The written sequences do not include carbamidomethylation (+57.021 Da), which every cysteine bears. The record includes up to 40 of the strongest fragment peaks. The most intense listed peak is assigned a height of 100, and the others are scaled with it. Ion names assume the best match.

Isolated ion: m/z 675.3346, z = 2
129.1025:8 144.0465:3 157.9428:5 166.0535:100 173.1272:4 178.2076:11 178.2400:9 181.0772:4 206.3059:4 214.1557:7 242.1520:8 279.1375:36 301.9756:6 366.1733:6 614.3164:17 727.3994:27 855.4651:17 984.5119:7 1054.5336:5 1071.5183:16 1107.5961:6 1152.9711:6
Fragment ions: y(1) +M[+15.9949] at 166.05, y(2) +L at 279.14, y(3) +S at 366.17, b(5) at 614.32, b(6) +L at 727.40, b(7) +Q at 855.47, b(8) +E at 984.51, b(9) +S at 1071.52, int. LQ-CO at 214.16, int. LQ at 242.15
Peptide call: KQEEVLQESLM[+15.9949] (0.99)
Modifications: oxidation on M11
Precursor mass error: +0.2 ppm
Backbone bonds with an ion: 6 of 10
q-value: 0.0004
Observed mass: 1348.655 Da
Specificity: one end was not made by the enzyme
Order not fixed by the main ion series: K1-V5

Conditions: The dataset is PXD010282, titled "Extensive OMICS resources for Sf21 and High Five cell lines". The study covers Spodoptera frugiperda and Trichoplusia ni. Recorded for this sample: strain: High Five; material: cells; extract: tryptic peptides, high pH reversed-phase prefractionated; method: MaxQuant Andromeda peak list, HCD FTMS. The protease here was trypsin. Peaks come from MaxQuant's processed lists, in which most multiply charged fragments are given as 1+.